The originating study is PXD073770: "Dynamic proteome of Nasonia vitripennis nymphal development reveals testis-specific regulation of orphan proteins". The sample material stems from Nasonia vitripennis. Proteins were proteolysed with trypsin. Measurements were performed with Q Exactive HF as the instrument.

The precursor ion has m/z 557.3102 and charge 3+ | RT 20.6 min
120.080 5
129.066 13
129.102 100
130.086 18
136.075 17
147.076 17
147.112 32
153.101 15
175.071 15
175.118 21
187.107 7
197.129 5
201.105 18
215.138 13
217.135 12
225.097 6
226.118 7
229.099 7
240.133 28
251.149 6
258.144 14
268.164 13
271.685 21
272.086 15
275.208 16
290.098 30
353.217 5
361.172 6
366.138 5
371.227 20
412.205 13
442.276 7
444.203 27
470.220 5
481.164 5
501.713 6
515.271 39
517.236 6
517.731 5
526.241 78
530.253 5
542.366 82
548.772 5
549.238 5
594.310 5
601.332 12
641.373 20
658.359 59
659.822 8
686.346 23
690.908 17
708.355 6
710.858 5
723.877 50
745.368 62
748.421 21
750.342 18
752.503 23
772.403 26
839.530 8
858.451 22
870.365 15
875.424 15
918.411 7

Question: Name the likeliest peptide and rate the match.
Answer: SSDVGEKQSPLPAVKK [confident, 99%]

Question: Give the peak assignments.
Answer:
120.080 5 unknown
129.066 13 unknown
129.102 100 y1-H2O
130.086 18 y1-NH3
136.075 17 unknown
147.076 17 a2
147.112 32 y1
153.101 15 unknown
175.071 15 b2
175.118 21 unknown
187.107 7 unknown
197.129 5 unknown
201.105 18 unknown
215.138 13 unknown
217.135 12 unknown
225.097 6 unknown
226.118 7 unknown
229.099 7 unknown
240.133 28 unknown
251.149 6 unknown
258.144 14 unknown
268.164 13 int(PAV)
271.685 21 y5 2+
272.086 15 b3-H2O
275.208 16 y2
290.098 30 b3
353.217 5 unknown
361.172 6 unknown
366.138 5 unknown
371.227 20 unknown
412.205 13 unknown
442.276 7 unknown
444.203 27 unknown
470.220 5 unknown
481.164 5 unknown
501.713 6 unknown
515.271 39 unknown
517.236 6 unknown
517.731 5 unknown
526.241 78 unknown
530.253 5 unknown
542.366 82 y5
548.772 5 unknown
549.238 5 unknown
594.310 5 unknown
601.332 12 unknown
641.373 20 y12 2+
658.359 59 unknown
659.822 8 unknown
686.346 23 unknown
690.908 17 y13 2+
708.355 6 unknown
710.858 5 unknown
723.877 50 unknown
745.368 62 unknown
748.421 21 y14 2+
750.342 18 unknown
752.503 23 y7
772.403 26 unknown
839.530 8 y8
858.451 22 unknown
870.365 15 unknown
875.424 15 unknown
918.411 7 b9

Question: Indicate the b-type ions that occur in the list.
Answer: b2, b3 and b9.

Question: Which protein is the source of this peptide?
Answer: RRM domain-containing protein (A0A7M7Q6E7), residues 570 to 585.

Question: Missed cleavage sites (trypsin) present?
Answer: n = 2; after K7 and K15.

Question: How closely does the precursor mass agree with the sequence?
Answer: Theoretical m/z 557.3088; mass error +2.5 ppm.